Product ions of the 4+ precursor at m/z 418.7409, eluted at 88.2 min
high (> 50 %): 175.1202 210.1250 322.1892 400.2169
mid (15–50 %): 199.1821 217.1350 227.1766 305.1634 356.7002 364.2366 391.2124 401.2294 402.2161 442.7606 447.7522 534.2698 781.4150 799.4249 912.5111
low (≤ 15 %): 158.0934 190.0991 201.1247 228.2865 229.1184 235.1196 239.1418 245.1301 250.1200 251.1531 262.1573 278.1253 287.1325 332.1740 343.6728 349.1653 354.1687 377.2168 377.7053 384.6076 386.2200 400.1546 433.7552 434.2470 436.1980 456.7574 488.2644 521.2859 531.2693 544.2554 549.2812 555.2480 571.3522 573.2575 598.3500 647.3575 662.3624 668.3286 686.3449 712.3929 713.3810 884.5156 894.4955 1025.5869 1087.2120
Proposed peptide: ILHPHNSLLLDPFR
Conf.: secure
Alternatives: none found
Calculated monoisotopic mass: 1670.9257 Da
Precursor mass error: +5.3 ppm
Protein match: Serine protease nudel (692672, A0A8R2C6P3)
Organism: Bombyx mori
Observed mass: 1670.934 Da
Stretches of unproven order: P4-H5
Fragment ions: 175.1202 y1 | 322.1892 y2 | 210.1250 y3++ | 534.2698 y4 | 647.3575 y5 | 227.1766 b2 | 364.2366 b3 | 598.3500 b5 | 712.3929 b6 | 356.7002 b6++ | 799.4249 b7 | 400.2169 b7++ | 912.5111 b8 | 456.7574 b8++ | 1025.5869 b9 | 158.0934 y1-NH3 | 305.1634 y2-NH3 | 401.2294 y3-H2O | 402.2161 y3-NH3 | 781.4150 b7-H2O | 391.2124 b7-H2O++ | 894.4955 b8-H2O | 447.7522 b8-H2O++ | 199.1821 a2 | 884.5156 a8 | 201.1247 internal SL | 217.1350 internal PF-CO | 229.1184 internal LD | 235.1196 internal HP | 245.1301 internal PF | 251.1531 internal LH | 349.1653 internal PHN | 436.1980 internal PHNS | 549.2812 internal PHNSL | 662.3624 internal PHNSLL

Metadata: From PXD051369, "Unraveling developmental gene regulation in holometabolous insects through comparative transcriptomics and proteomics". The sample was sourced from Bombyx mori. Recorded for this sample: material: whole animal; time: egg, freshly laid (white); stage: egg. The digestion used trypsin. The spectra come from Orbitrap Exploris 480, and fragmentation was by HCD.